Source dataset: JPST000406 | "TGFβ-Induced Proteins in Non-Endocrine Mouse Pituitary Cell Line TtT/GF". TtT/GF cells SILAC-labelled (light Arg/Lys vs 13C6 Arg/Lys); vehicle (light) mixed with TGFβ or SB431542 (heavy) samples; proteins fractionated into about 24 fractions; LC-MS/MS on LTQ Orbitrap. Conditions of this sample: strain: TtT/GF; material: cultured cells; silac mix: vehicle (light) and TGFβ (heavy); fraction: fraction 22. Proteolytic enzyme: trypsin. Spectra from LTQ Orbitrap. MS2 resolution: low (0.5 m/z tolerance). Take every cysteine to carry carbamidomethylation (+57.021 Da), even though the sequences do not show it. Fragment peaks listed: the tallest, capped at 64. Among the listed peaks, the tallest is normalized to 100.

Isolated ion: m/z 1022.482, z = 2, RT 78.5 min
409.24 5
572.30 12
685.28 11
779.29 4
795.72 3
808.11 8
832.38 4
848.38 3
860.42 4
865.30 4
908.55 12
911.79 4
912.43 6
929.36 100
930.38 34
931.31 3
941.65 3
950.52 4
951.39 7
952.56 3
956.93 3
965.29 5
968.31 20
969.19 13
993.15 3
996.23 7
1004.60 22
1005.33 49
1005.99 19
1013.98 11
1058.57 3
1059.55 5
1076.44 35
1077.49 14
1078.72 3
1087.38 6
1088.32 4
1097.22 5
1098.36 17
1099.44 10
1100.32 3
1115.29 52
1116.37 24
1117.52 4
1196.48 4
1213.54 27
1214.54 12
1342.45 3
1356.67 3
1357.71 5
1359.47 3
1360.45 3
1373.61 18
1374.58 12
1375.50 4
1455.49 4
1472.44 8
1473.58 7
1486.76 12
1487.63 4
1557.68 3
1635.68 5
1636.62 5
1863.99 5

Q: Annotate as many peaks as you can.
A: y3 at 409.24, y4 at 572.30, y5 at 685.28, y12^2 at 779.29, y6 at 832.38, y15^2 at 908.55, y7-NH3 at 912.43, y7 at 929.36, y7 M+1 at 930.38, b10-NH3 at 951.39, b10-NH3 M+1 at 952.56, y16^2 at 965.29, b10 at 968.31, b10 M+1 at 969.19, y8-H2O at 1058.57, y8-NH3 at 1059.55, y8 at 1076.44, y8 M+1 at 1077.49, a11 at 1087.38, b11-NH3 at 1098.36, b11-NH3 M+1 at 1099.44, b11 at 1115.29, b11 M+1 at 1116.37, y9-NH3 at 1196.48, y9 at 1213.54, y9 M+1 at 1214.54, b13-NH3 at 1342.45, y10-NH3 at 1356.67, b13 at 1359.47, y10 at 1373.61, y10 M+1 at 1374.58, b14-NH3 at 1455.49, b14 at 1472.44, b14 M+1 at 1473.58, y11 at 1486.76, y11 M+1 at 1487.63, y12 at 1557.68, b15 at 1635.68, b15 M+1 at 1636.62

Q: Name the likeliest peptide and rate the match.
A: GGNSNGALCHFPFLYNNR[+6.0201]
Match confidence: 99%

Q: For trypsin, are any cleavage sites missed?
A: No, none.

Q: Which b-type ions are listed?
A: b10, b11, b13, b14 and b15.

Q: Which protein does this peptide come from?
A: Fibronectin (Fn1, P11276), residues 412 to 429.